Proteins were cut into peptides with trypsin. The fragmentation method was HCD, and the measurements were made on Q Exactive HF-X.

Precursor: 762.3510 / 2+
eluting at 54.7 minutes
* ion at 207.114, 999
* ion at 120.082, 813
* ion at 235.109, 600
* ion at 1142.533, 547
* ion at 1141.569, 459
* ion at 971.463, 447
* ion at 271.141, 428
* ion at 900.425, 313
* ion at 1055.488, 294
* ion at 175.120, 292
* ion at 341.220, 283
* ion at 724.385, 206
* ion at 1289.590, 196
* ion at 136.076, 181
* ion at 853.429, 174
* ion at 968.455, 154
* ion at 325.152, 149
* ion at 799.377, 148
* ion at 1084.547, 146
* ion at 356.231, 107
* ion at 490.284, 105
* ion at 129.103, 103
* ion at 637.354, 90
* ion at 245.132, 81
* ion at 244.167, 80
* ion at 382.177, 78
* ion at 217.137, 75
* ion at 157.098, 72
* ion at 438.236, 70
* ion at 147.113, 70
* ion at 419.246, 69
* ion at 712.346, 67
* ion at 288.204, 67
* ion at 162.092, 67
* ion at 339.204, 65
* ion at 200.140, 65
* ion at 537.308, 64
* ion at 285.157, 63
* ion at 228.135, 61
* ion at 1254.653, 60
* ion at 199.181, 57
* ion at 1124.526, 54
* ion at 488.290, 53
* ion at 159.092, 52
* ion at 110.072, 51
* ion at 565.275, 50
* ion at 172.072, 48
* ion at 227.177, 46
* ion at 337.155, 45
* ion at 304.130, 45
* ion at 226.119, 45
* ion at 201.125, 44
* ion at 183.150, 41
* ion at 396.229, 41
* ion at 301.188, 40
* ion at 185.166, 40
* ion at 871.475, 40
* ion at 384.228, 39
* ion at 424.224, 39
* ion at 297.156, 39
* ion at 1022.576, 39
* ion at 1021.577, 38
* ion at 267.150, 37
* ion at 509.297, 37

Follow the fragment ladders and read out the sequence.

The precursor is at m/z 762.3510, its charge is 2+, and its neutral mass is 1522.687 Da.

The y ions, taken from the C-terminus, build up from water plus a proton (19.018):
y1 175.120: +156.102 = R
y2 288.204: +113.084 = L/I
y3 419.246: +131.042 = M
y4 490.284: +71.038 = A
y5 637.354: +147.070 = F
y6 724.385: +87.031 = S
y7 853.429: +129.044 = E
y8 968.455: +115.026 = D
y9 1055.488: +87.033 = S
y11 1289.590: +234.102 = a gap, perhaps A + Y, or F + S, or H + P
MH+ exceeds the last y ion by 234.10, corresponding to a gap, perhaps A + Y, or F + S, or H + P

Reading from the N-terminal end, the b series starts at a proton (1.007):
b2 235.109: +234.102 = a gap, perhaps A + Y, or F + S, or H + P
b3 382.177: +147.068 = F

The complement of y 1055.488 lies 87.04 from b 382.177: S

These singly charged ions give only part of the sequence: [gap 234.102]FSSDESFAMLR. L stands for leucine or isoleucine, which have the same mass.

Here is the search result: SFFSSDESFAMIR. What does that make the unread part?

234.102 Da is SF, whose residues add up to 234.100.
Calculated mass 1522.676 Da; observed 1522.687 Da.

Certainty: 99%
Peak assignments: y(1)+ (175.120) | y(2)+ (288.204) | y(3)+ (419.246) | y(4)+ (490.284) | y(5)+ (637.354) | y(6)+ (724.385) | y(7)+ (853.429) | y(8)+ (968.455) | y(9)+ (1055.488) | y(11)+ (1289.590) | b(2)+ (235.109) | b(3)+ (382.177) | a(2)+ (207.114) | MI-CO internal (217.137) | MI internal (245.132) | immonium F (120.082)